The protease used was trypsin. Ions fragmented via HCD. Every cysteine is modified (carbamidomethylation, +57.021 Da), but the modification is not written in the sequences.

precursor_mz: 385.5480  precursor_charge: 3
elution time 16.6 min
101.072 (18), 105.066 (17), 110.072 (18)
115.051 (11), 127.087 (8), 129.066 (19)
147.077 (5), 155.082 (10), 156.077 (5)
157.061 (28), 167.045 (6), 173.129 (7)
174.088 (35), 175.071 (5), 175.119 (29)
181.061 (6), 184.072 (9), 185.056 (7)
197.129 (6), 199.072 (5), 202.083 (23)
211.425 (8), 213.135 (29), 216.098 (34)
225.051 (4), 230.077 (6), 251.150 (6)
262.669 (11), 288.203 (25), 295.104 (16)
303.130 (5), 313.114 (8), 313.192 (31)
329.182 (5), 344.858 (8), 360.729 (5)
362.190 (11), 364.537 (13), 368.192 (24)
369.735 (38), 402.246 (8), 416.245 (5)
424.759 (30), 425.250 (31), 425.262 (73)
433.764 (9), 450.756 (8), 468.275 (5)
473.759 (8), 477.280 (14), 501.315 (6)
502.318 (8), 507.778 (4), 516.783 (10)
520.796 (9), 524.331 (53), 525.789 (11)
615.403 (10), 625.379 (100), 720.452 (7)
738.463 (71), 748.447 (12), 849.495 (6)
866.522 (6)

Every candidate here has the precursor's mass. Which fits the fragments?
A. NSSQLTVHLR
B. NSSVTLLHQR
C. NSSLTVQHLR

A, NSSQLTVHLR.

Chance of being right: 99%
Ion assignments: y_1 175.119 | y_2 288.203 | y_3 425.262 | y_3++ 213.135 | y_4 524.331 | y_4++ 262.669 | y_5 625.379 | y_5++ 313.192 | y_6 738.463 | y_6++ 369.735 | y_7 866.522 | y_7++ 433.764 | y_8++ 477.280 | y_9++ 520.796 | b_2 202.083 | y_6-H2O 720.452 | y_6-H2O++ 360.729 | y_7-NH3 849.495 | y_7-H2O++ 424.759 | y_7-NH3++ 425.250 | y_8-H2O++ 468.275 | b_2-H2O 184.072 | b_2-NH3 185.056 | a_2 174.088 | int. SS-CO 147.077 | int. SS-H2O 157.061 | int. SS 175.071 | int. SQ 216.098 | int. HL 251.150 | int. SSQ 303.130 | int. SQL 329.182 | immonium Q 101.072 | immonium H 110.072